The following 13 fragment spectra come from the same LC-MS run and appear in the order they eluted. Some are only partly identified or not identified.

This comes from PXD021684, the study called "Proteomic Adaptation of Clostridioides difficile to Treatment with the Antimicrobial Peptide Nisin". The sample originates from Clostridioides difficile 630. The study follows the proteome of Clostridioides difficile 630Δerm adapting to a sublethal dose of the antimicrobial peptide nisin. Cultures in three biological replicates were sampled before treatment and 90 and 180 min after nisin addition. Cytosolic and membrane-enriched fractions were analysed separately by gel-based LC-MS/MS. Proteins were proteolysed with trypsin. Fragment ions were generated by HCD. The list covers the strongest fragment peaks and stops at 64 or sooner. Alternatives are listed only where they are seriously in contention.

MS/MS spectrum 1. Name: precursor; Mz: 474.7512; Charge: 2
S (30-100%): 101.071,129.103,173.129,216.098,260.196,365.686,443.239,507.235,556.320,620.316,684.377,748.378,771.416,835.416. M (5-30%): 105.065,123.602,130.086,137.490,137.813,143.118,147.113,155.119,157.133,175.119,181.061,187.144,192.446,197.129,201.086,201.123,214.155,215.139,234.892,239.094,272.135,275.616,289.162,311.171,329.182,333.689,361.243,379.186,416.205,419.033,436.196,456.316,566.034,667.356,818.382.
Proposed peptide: ISQIAM[Oxidation]NR
Assignment confidence: almost certain, 99%
Runners-up: none close
Mass error: +2.1 ppm
Bond coverage: 7 of 7
Marked peaks:
- 101.071: Imm-Q
- 173.129: a2+
- 175.119: y1+
- 201.123: b2+
- 272.135: y2-NH3+
- 289.162: y2+
- 311.171: b3-H2O+
- 329.182: b3+
- 436.196: y3+
- 443.239: y4-CH4SO+
- 507.235: y4+
- 556.320: y5-CH4SO+
- 620.316: y5+
- 684.377: y6-CH4SO+
- 748.378: y6+
- 771.416: y7-CH4SO+
- 818.382: y7-NH3+
- 835.416: y7+

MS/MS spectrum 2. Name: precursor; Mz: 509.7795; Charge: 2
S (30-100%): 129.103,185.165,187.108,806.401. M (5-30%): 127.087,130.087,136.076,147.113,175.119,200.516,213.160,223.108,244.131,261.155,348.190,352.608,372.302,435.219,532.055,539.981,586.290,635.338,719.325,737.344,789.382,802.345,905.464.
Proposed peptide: LVGNSISSNK
Assignment confidence: almost certain, 99%
Runners-up: none close
Mass error: -1.0 ppm
Bond coverage: 7 of 9
Marked peaks:
- 129.103: y1-H2O+
- 130.087: y1-NH3+
- 147.113: y1+
- 185.165: a2+
- 213.160: b2+
- 244.131: y2-NH3+
- 261.155: y2+
- 348.190: y3+
- 435.219: y4+
- 635.338: y6+
- 789.382: y8-NH3+
- 806.401: y8+
- 905.464: y9+

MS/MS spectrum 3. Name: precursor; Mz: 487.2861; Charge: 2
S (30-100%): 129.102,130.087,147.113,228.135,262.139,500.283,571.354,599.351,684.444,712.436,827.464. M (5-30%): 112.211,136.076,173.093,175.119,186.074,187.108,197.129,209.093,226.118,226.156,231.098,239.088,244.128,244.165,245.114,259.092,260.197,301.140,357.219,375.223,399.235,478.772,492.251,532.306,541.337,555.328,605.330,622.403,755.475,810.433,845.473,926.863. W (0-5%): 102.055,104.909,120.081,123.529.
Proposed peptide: RIETVLDK
Assignment confidence: almost certain, 98%
Runners-up: none close
Mass error: -2.8 ppm
Bond coverage: 5 of 7
Marked peaks:
- 102.055: Imm-E
- 129.102: y1-H2O+
- 130.087: y1-NH3+
- 147.113: y1+
- 231.098: int. ET
- 244.128: y2-H2O+
- 245.114: y2-NH3+
- 262.139: y2+
- 375.223: y3+
- 399.235: b3+
- 478.772: precursor-NH3++
- 500.283: b4+
- 571.354: a5+
- 599.351: b5+
- 684.444: a6+
- 712.436: b6+
- 810.433: b7-NH3+
- 827.464: b7+

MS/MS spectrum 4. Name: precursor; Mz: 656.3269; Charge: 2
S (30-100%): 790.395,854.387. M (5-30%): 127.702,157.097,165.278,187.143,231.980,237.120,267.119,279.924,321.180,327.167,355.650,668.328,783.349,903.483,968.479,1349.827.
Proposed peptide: VGSTIADSM[Oxidation]LSSK
Assignment confidence: highly likely, 90%
Runners-up: none close
Mass error: +0.4 ppm
Bond coverage: 5 of 12
Marked peaks:
- 157.097: b2+
- 321.180: y3+
- 327.167: b4-H2O+
- 668.328: y6+
- 783.349: y7+
- 790.395: y8-CH4SO+
- 854.387: y8+
- 903.483: y9-CH4SO+

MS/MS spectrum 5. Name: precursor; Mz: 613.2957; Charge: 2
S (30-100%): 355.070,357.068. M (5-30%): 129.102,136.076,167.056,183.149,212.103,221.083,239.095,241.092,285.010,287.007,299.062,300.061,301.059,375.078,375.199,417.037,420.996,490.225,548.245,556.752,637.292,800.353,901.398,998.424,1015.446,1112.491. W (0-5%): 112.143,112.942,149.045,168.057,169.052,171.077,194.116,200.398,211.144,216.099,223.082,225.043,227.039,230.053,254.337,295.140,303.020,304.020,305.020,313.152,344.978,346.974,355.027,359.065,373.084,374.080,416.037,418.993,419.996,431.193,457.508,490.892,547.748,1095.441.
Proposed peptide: LPNTYFDNNK
Assignment confidence: almost certain, 99%
Runners-up: none close
Mass error: -0.5 ppm
Bond coverage: 7 of 9
Marked peaks:
- 129.102: y1-H2O+
- 136.076: Imm-Y
- 183.149: a2+
- 211.144: b2+
- 375.199: y3+
- 490.225: y4+
- 547.748: y9-H2O++
- 548.245: y9-NH3++
- 556.752: y9++
- 637.292: y5+
- 800.353: y6+
- 901.398: y7+
- 998.424: y8-NH3+
- 1015.446: y8+
- 1112.491: y9+

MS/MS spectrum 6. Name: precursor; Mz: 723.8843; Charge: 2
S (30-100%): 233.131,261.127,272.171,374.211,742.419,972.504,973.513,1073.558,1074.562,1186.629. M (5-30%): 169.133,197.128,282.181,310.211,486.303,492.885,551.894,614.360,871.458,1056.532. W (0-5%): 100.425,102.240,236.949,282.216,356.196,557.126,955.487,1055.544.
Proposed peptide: M[Oxidation]LLTTEQQTIPR
Assignment confidence: almost certain, 99%
Runners-up: none close
Mass error: -0.5 ppm
Bond coverage: 8 of 11
Marked peaks:
- 197.128: b2-CH4SO+
- 233.131: a2+
- 261.127: b2+
- 272.171: y2+
- 310.211: b3-CH4SO+
- 356.196: b3-H2O+
- 374.211: b3+
- 486.303: y4+
- 614.360: y5+
- 742.419: y6+
- 871.458: y7+
- 955.487: y8-NH3+
- 972.504: y8+
- 973.513: y8+ iso1
- 1055.544: y9-H2O+
- 1056.532: y9-NH3+
- 1073.558: y9+
- 1074.562: y9+ iso1

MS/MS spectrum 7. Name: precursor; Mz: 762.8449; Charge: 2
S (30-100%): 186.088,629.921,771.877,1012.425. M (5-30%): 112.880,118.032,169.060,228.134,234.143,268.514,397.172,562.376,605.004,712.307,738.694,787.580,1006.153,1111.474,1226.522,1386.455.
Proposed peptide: ANLDVGNETDDFSK
Assignment confidence: highly likely, 90%
Runners-up: none close
Mass error: +0.8 ppm
Bond coverage: 6 of 13
Marked peaks:
- 169.060: b2-NH3+
- 186.088: b2+
- 228.134: int. NL
- 234.143: y2+
- 397.172: b4-NH3+
- 712.307: y6+
- 1012.425: y9+
- 1111.474: y10+
- 1226.522: y11+

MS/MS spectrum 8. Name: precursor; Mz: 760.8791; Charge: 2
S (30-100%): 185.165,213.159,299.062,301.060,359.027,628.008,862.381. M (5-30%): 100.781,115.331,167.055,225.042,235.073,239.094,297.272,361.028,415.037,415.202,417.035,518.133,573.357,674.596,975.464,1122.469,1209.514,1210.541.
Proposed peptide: VLVSM[Oxidation]IEDDNLEK
Assignment confidence: highly likely, 90%
Runners-up: none close
Mass error: -0.2 ppm
Bond coverage: 4 of 12
Marked peaks:
- 185.165: a2+
- 213.159: b2+
- 862.381: y7+
- 975.464: y8+
- 1209.514: y10+

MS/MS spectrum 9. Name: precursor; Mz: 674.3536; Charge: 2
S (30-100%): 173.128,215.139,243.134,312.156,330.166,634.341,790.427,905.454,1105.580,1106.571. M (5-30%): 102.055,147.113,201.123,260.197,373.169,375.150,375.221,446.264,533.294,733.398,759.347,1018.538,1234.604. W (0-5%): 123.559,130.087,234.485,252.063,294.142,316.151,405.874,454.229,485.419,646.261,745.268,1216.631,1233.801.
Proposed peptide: IESIDGVTSADLK
Assignment confidence: almost certain, 99%
Runners-up: none close
Mass error: -0.2 ppm
Bond coverage: 12 of 12
Marked peaks:
- 102.055: Imm-E
- 130.087: y1-NH3+
- 147.113: y1+
- 173.128: int. SI-CO
- 201.123: int. SI
- 215.139: a2+
- 243.134: b2+
- 260.197: y2+
- 312.156: b3-H2O+
- 316.151: int. SID
- 330.166: b3+
- 373.169: int. SIDG
- 375.150: int. TSAD
- 375.221: y3+
- 446.264: y4+
- 533.294: y5+
- 634.341: y6+
- 733.398: y7+
- 790.427: y8+
- 905.454: y9+
- 1018.538: y10+
- 1105.580: y11+
- 1234.604: y12+

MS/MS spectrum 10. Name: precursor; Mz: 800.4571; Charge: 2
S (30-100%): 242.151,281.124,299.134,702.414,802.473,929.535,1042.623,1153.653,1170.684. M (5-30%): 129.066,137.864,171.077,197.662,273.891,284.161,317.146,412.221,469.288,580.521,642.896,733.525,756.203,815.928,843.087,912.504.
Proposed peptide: GASTIQLQVNQTIVK
Assignment confidence: highly likely, 90%
Runners-up: none close
Mass error: +0.3 ppm
Bond coverage: 6 of 14
Marked peaks:
- 129.066: b2+
- 242.151: int. IQ
- 299.134: b4-H2O+
- 317.146: b4+
- 412.221: b5-H2O+
- 702.414: y6+
- 912.504: y8-NH3+
- 929.535: y8+
- 1042.623: y9+
- 1153.653: y10-NH3+
- 1170.684: y10+

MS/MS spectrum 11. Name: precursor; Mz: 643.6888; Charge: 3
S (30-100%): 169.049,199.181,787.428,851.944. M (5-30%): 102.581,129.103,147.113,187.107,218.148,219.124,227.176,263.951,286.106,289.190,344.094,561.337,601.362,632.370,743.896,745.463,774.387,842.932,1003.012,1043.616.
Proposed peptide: IIESSLNEVDKGLIEAAK
Assignment confidence: highly likely, 90%
Runners-up: none close
Mass error: -1.1 ppm
Bond coverage: 7 of 17
Marked peaks:
- 129.103: y1-H2O+
- 147.113: y1+
- 199.181: a2+
- 218.148: y2+
- 227.176: b2+
- 289.190: y3+
- 743.896: y14++
- 787.428: y15++
- 842.932: y16-H2O++
- 851.944: y16++
- 1043.616: y10+

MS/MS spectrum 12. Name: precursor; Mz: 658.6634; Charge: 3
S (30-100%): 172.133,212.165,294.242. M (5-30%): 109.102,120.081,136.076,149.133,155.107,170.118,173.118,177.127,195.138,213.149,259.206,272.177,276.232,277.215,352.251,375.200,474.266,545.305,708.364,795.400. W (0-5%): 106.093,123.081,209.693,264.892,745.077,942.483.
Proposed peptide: WISSAGPLGYFSYAVAER
Assignment confidence: highly likely, 90%
Runners-up: none close
Mass error: +0.0 ppm
Bond coverage: 6 of 17
Marked peaks:
- 120.081: Imm-F
- 136.076: Imm-Y
- 272.177: a2+
- 375.200: y3+
- 474.266: y4+
- 545.305: y5+
- 708.364: y6+
- 795.400: y7+
- 942.483: y8+

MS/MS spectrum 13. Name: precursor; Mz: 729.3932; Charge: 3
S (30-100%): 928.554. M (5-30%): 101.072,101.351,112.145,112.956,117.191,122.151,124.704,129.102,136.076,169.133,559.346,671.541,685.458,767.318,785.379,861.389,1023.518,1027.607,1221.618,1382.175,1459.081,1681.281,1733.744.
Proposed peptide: STSGASGAELANIVNEAALLAVK
Assignment confidence: about even, 60%
Runners-up: none of these, about even, 40%
Marked peaks:
- 129.102: y1-H2O+
- 685.458: y7+
- 861.389: b10+
- 928.554: y9+
- 1027.607: y10+